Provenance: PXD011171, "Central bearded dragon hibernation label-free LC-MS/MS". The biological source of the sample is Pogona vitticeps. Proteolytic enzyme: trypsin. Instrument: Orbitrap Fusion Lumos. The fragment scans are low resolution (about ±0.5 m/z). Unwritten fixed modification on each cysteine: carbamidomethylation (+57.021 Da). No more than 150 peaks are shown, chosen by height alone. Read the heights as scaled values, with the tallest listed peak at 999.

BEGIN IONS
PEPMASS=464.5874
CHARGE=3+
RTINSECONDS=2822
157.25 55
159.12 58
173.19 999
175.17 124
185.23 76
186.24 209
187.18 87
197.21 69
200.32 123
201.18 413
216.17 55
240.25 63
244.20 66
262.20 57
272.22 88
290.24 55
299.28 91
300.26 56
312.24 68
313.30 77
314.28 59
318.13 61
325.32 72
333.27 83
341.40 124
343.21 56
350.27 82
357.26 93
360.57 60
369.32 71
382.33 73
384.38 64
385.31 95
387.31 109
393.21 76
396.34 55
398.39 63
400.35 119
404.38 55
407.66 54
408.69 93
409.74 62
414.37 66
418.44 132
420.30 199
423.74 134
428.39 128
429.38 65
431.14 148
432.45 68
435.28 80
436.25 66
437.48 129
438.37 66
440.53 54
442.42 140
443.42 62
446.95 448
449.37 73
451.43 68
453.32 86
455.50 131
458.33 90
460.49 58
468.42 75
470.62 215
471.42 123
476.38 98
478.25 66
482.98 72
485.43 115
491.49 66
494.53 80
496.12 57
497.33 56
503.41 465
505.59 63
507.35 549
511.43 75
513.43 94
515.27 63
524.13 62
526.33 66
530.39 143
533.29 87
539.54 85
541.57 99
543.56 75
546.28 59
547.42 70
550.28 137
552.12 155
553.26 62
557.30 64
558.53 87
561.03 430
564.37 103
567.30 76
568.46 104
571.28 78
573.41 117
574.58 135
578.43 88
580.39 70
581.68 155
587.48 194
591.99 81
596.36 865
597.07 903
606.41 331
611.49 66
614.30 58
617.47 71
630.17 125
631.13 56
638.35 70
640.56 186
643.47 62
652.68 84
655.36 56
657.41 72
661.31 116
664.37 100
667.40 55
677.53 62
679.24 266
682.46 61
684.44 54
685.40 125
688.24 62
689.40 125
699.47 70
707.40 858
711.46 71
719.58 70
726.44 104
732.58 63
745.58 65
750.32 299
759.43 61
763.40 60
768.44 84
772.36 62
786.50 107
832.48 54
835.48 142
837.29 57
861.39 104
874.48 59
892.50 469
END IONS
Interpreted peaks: [(173.19, "a2"), (175.17, "y1"), (201.18, "b2"), (262.20, "y2"), (272.22, "b3"), (333.27, "y3"), (387.31, "b4"), (418.44, "y8++"), (420.30, "y4"), (446.95, "y9++"), (503.41, "y10++"), (507.35, "y5"), (530.39, "b11++"), (557.30, "b6"), (561.03, "y11++"), (596.36, "y12++"), (606.41, "y6"), (685.40, "b7"), (707.40, "y7"), (768.44, "b8-H2O"), (786.50, "b8"), (835.48, "y8"), (892.50, "y9")]
What it could be: {"SLADIGKTVSSASR": "confident"}
Chemical formula: C57H102N18O22; Theoretical neutral mass: 1390.7416 Da; Share of listed intensity explained: 38%; Cleavages seen: 12 of 13; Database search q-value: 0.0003; Organism: Pogona vitticeps; Stretches of unproven order: S1-L2